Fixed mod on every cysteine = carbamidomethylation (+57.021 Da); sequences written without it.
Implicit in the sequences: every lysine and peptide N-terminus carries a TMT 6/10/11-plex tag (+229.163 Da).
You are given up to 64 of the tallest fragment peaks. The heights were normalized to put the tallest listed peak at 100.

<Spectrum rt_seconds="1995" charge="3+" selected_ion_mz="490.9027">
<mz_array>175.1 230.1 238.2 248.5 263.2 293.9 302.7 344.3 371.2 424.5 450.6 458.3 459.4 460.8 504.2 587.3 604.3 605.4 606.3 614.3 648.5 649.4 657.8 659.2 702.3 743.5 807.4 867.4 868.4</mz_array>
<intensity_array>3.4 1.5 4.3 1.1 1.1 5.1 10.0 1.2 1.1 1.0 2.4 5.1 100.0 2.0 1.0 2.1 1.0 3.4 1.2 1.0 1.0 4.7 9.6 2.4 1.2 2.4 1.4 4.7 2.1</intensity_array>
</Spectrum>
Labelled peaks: 175.1 -> y1 +R, 238.2 -> y4²⁺ +SGR, 302.7 -> y5²⁺ +E, 344.3 -> b1 +N, 504.2 -> b2 +C, 605.4 -> b3 +T, 867.4 -> b5 +FD, 458.3 -> y4-NH3, 293.9 -> y5-H2O²⁺, 606.3 -> b3 iso1, 868.4 -> b5 iso1
Top candidate: NCTFDESGRR
Match confidence: 99%
Formula: C56[13C]4H96N19[15N]O21S
Theoretical neutral mass: 1469.6884 Da
Precursor error: -1.5 ppm
Backbone bonds with an ion: 6 of 9
Taxon: Pelagomonas calceolata

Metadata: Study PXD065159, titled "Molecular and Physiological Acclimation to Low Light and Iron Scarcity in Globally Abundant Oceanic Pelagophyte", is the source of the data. The origin of the sample is Pelagomonas calceolata. The study examines how the marine pelagophyte Pelagomonas calceolata acclimates to combined iron and light limitation. Cultures grown at high or low light and iron replete, deplete, or iron-resupplied were sampled at day and night for TMT-labelled proteomics, pooled into five TMT 10-plex sets with internal reference channels and fractionated by high-pH chromatography. Protease used: trypsin. MS instrument: LTQ Orbitrap Velos | fragmentation: CID. Expect fragment mass errors of up to 0.5 m/z.